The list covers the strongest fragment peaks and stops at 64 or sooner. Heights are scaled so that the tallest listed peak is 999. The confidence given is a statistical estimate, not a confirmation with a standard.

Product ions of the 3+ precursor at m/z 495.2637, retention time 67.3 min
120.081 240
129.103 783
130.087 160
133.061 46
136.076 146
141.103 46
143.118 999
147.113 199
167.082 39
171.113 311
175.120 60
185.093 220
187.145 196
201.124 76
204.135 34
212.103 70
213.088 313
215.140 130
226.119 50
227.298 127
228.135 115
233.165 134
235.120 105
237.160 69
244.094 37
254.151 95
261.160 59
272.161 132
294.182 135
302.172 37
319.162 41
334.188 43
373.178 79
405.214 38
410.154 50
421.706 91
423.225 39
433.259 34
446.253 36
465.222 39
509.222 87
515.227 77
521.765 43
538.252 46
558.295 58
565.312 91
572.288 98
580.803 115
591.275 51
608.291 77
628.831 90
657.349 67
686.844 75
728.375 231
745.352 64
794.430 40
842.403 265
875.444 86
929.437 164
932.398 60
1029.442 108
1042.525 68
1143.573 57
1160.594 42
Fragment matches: y1 +K 147.113, y2 +N 261.160, y3 +C(+45.99) 410.154, y4 +V 509.222, y5 +V 608.291, y6 +H 745.352, y6^2 373.178, y7 +P 842.403, y7^2 421.706, y8 +S 929.437, y8^2 465.222, y9 +L 1042.525, y9^2 521.765, y10 +T 1143.573, y10^2 572.288, y11^2 +L 628.831, b2 +AV 171.113, b3 +G 228.135, y1-H2O 129.103, y1-NH3 130.087, a2 143.118, SP-H2O internal 167.082, SP internal 185.093, LT-CO internal 187.145, LS internal 201.124, LT internal 215.140, PH internal 235.120, GLT-H2O internal 254.151, GLT internal 272.161, TLS internal 302.172, PHV internal 334.188, PHVV internal 433.259
ID: AVGLTLSPHVVC(+45.99)NK
Match probability: 99%
Competing matches: none
Modifications: methylthio (MMTS) blocking on C12; Chemical formula: C64H110N18O18S2; Calculated monoisotopic mass: 1482.7687 Da; Precursor mass error: +0.4 ppm; Intensity explained: 64%; Bond coverage: 12 of 13; Source protein: rRNA biogenesis protein RRP5 (RRP5, F4J8K6); Residues: 378-391; Species: Arabidopsis thaliana; Order not fixed by the main ion series: A1-V2

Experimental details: Sample organism: Arabidopsis thaliana. Conditions of this sample: strain: Col-0; material: seedlings, 7-day-old; extract: streptavidin pull-down of biotinylated proteins, on-bead trypsin digest. The enzyme used for digestion was trypsin. Fragmentation: HCD; instrument: Orbitrap Exploris 480.